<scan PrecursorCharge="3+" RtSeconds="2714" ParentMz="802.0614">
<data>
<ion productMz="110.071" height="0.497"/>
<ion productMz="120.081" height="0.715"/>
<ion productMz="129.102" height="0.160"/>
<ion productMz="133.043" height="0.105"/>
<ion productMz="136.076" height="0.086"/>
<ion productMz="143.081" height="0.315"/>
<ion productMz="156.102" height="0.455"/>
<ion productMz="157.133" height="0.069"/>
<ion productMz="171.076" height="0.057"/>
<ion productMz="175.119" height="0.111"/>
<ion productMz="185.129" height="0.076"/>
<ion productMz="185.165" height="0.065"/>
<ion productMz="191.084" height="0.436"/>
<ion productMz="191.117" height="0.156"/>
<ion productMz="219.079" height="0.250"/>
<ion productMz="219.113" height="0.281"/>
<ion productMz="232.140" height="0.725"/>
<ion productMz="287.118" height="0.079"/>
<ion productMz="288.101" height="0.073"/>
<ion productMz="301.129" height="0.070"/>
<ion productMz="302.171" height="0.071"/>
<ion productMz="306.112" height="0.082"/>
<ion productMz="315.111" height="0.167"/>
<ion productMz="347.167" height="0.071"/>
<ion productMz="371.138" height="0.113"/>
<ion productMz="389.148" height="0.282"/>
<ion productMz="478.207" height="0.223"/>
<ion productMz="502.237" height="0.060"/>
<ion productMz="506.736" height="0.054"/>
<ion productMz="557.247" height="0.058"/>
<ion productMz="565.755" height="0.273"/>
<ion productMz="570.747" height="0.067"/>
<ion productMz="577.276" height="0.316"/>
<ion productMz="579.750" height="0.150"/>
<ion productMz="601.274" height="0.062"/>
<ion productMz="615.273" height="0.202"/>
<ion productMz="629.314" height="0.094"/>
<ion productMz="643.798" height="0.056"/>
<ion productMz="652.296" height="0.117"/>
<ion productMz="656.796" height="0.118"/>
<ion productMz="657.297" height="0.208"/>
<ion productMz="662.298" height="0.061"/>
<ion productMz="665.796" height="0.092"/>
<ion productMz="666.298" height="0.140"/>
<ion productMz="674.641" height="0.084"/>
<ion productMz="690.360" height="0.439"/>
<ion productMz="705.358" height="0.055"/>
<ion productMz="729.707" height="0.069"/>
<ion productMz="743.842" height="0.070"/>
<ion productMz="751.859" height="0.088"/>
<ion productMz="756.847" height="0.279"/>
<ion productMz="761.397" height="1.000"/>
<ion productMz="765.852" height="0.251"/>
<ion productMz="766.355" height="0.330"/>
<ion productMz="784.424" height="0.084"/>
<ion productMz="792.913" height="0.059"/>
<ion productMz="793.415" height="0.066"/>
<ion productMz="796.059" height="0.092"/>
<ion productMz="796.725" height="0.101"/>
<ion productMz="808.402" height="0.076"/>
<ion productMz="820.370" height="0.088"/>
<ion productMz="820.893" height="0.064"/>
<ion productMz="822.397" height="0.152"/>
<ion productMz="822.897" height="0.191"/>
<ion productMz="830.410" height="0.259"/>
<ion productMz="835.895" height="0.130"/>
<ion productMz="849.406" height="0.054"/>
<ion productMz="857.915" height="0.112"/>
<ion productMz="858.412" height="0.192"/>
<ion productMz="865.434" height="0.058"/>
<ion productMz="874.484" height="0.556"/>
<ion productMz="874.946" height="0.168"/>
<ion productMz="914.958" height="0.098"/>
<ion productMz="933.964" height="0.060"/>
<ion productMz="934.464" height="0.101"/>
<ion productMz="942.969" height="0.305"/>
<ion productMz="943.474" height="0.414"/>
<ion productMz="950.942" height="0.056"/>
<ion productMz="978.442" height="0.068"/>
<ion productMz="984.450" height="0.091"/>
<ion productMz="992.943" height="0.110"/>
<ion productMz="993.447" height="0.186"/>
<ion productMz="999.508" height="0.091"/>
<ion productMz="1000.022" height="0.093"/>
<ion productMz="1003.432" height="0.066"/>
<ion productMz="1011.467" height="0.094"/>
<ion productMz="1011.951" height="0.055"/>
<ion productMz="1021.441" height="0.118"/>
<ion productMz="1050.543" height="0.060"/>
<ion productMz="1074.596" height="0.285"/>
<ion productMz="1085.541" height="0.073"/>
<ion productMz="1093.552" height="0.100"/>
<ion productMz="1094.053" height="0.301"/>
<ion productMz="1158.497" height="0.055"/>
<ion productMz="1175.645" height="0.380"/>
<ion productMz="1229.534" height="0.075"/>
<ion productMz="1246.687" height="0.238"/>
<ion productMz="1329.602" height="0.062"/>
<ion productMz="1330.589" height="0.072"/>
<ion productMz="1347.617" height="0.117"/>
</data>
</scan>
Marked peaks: 175.119 y1; 232.140 y2; 347.167 y3; 478.207 y4; 577.276 y5; 690.360 y6; 761.397 y7; 874.484 y8; 1074.596 y9; 1175.645 y10; 1246.687 y11; 792.913 y14++; 942.969 y16++; 999.508 y17++; 1093.552 y19++; 219.079 b2; 306.112 b3; 657.297 b6; 820.370 b7; 1021.441 b9; 1158.497 b10; 579.750 b10++; 1229.534 b11; 615.273 b11++; 1330.589 b12; 665.796 b12++; 765.852 b13++; 822.397 b14++; 857.915 b15++; 865.434 y15-H2O++; 933.964 y16-H2O++; 934.464 y16-NH3++; 288.101 b3-H2O; 389.148 b4-H2O; 502.237 b5-H2O; 1003.432 b9-H2O; 570.747 b10-H2O++; 656.796 b12-H2O++; 756.847 b13-H2O++; 849.406 b15-NH3++; 191.084 a2; 993.447 a9; 796.059 precursor-H2O+++; 157.133 internal IA-CO; 185.129 internal IA; 301.129 internal HY; 302.171 internal TK(lac); 110.071 immonium H; 136.076 immonium Y; 666.298 b12++ isotope; 766.355 b13++ isotope; 793.415 y14++ isotope; 822.897 b14++ isotope; 858.412 b15++ isotope; 943.474 y16++ isotope
Top candidate: SMSTIHYNSHATK(lac)IALVMDGR, probability 0.75
Measured neutral mass: 2403.162 Da

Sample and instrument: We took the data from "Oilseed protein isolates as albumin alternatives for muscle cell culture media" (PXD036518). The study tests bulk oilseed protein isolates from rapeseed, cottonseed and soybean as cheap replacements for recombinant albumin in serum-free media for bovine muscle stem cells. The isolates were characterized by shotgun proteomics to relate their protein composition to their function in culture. Sample conditions: organism: Glycine max; material: soybean protein isolate; extract: alkaline extraction, acid precipitation, soluble at pH 7.2, ultrafiltration 3 kDa. The proteins underwent trypsin digestion. The fragmentation method was HCD, and the measurements were made on Orbitrap Exploris 480.